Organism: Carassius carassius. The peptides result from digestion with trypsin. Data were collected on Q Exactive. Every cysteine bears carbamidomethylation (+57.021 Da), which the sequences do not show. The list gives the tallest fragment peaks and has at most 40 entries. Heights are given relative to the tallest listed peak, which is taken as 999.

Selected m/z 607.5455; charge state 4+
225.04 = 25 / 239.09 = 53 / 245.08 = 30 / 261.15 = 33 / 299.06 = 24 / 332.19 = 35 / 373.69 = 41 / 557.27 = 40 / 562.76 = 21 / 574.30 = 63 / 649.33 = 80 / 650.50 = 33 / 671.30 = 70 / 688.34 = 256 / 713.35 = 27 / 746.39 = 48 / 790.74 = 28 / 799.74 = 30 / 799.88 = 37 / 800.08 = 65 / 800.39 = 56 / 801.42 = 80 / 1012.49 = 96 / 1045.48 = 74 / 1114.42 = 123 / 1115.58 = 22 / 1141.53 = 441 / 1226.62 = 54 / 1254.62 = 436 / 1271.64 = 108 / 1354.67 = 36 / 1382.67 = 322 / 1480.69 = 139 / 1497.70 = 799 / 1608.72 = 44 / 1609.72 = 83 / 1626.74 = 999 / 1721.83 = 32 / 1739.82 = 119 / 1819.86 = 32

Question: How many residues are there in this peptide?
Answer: 20 residues long.

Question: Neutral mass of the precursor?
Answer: The neutral mass is 2426.153 Da, from (m/z − 1.00728) × 4.

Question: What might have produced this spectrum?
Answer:
- RQAQQERDELQDEINNQANK - 0.99

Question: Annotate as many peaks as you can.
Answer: 261.15 = y2, 332.19 = y3, 574.30 = y5, 688.34 = y6, 801.42 = y7, 1045.48 = y9, 1012.49 = b8, 1141.53 = b9, 1254.62 = b10, 1382.67 = b11, 1497.70 = b12, 1626.74 = b13, 1739.82 = b14, 557.27 = y5-NH3, 671.30 = y6-NH3, 562.76 = b9-NH3(2+), 1609.72 = b13-NH3, 1721.83 = b14-H2O, 1226.62 = a10, 1354.67 = a11, 245.08 = int DE

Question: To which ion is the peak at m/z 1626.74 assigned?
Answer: The ion b13 accounts for m/z 1626.74: the first 13 residues (RQAQQERDELQDE), charge 1+.

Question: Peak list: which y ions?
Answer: y2, y3, y5, y6, y7 and y9.

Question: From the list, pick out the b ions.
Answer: b8, b9, b10, b11, b12, b13 and b14.